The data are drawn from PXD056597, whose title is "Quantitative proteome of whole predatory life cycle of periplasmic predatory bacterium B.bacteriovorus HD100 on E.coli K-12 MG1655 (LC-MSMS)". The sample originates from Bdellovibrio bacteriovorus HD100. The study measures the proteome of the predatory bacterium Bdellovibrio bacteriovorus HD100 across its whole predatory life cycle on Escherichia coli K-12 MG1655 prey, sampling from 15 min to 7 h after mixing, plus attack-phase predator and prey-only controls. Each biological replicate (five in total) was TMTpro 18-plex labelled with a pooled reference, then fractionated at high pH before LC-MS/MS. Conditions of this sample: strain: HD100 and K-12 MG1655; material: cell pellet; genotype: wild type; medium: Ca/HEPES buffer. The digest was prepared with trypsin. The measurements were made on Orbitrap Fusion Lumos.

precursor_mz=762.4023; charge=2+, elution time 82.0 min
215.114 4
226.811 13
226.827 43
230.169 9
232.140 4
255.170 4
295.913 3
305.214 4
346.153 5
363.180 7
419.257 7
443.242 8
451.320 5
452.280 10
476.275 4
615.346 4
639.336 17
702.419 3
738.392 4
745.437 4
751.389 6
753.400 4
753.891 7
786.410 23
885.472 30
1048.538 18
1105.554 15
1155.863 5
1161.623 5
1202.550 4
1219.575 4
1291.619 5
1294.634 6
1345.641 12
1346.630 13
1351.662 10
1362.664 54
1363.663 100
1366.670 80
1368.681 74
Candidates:
1) (tmtpro)-NGYFVYLMGR, probability 0.99
Mods: a TMTpro tag on the N-terminus
Chemical formula: C65[13C]7H107N15[15N]2O17S
Precursor mass error: -1.7 ppm
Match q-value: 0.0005
Protein match: Oxidoreductase (fabG, Q6MLN8)
Taxon: Bdellovibrio bacteriovorus
Order not fixed by the main ion series: G9-R10
Annotated peaks: 885.472 [b5], 786.410 [b4], 1048.538 [b6], 639.336 [b3], 1105.554 [y9], 443.242 [y7(2+)], 753.891 [parent-17(2+)], 419.257 [b1], 363.180 [y3], 346.153 [y3-17], 1161.623 [b7], 738.392 [y6], 753.400 [parent-18(2+)], 232.140 [y2], 215.114 [y2-17], 305.214 [intact tag], 476.275 [b2]